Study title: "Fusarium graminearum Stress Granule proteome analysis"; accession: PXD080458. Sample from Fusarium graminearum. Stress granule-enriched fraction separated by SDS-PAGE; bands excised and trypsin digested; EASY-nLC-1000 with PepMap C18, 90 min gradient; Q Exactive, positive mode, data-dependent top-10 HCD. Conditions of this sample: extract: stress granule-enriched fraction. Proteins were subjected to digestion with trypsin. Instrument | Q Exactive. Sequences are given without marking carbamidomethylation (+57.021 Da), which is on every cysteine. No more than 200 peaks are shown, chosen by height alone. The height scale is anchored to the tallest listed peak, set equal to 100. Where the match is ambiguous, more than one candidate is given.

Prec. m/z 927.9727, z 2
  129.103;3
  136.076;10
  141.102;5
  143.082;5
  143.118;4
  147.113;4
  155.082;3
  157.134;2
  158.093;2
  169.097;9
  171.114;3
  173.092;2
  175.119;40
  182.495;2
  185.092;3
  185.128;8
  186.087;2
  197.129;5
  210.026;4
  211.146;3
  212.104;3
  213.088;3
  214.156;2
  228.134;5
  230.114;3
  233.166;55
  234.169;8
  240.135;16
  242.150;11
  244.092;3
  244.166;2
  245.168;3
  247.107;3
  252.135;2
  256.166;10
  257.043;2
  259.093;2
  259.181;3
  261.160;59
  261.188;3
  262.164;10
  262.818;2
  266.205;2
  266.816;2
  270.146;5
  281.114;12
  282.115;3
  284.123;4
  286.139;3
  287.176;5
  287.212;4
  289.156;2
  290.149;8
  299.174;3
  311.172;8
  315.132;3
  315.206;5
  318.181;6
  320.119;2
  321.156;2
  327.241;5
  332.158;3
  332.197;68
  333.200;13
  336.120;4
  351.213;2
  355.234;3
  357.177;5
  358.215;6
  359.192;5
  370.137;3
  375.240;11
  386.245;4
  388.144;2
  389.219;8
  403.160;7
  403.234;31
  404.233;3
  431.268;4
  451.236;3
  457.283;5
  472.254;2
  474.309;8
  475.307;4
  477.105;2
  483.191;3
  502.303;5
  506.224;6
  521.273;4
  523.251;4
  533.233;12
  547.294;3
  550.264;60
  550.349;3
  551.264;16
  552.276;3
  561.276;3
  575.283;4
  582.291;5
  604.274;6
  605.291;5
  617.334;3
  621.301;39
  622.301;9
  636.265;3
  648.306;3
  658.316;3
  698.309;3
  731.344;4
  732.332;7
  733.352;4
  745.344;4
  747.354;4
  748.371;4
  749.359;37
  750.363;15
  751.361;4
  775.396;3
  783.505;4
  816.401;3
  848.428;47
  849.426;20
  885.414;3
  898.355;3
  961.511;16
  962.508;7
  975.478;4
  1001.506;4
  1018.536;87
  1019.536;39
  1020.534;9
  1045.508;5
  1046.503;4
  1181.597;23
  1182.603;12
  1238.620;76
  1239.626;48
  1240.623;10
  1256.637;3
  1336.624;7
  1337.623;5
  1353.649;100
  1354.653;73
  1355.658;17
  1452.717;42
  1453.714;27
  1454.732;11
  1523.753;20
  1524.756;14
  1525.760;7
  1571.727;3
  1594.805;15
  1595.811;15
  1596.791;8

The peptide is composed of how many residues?
The peptide is 17 residues long.

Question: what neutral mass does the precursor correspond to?
That works out to 1853.931 Da: (m/z − 1.00728) × 2.

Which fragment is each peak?
1353.65: y12, 1018.54: y9, 1238.62: y11, 1354.65: y12 iso1, 332.20: b3, 550.26: y4, 261.16: b2, 233.17: a2, 1239.63: y11 iso1, 848.43: y7, 1452.72: y13, 175.12: y1, 1019.54: y9 iso1, 621.30: y5, 749.36: y6, 403.23: b4, 1453.71: y13 iso1, 1181.60: y10, 849.43: y7 iso1, 1523.75: y14, 1355.66: y12 iso2, 961.51: y8, 551.26: y4 iso1, 750.36: y6 iso1, 1524.76: y14 iso1, 333.20: b3 iso1, 533.23: y4-NH3, 1182.60: y10 iso1, 242.15: internal-AAV, 375.24: a4, 1240.62: y11 iso2, 262.16: b2 iso1, 256.17: internal-LAA, 136.08: Y immonium, 169.10: internal-AP, 1020.53: y9 iso2, 622.30: y5 iso1, 290.15: y2, 185.13: internal-LA, 474.31: a5, 234.17: a2 iso1, 962.51: y8 iso1, 1525.76: y14 iso2, 732.33: y6-NH3, 1336.62: y12-NH3, 604.27: y5-NH3, 143.08: internal-AA, 357.18: internal-AAVD, 1337.62: y12-NH3 iso1, 141.10: internal-AP-CO, 502.30: b5, 228.13: internal-VQ, 731.34: y6-H2O, 336.12: internal-DGY, 751.36: y6 iso2, 143.12: internal-AV-CO, 1001.51: y9-NH3, 299.17: internal-VQA, 171.11: internal-AV, 617.33: b6, 355.23: internal-LAAV, 286.14: internal-AVD, 472.25: y8-H2O 2+, 157.13: internal-LA-CO, 158.09: y1-NH3

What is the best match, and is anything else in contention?
FLAAVDGYGLVQAPYDR
How sure: very high, 99%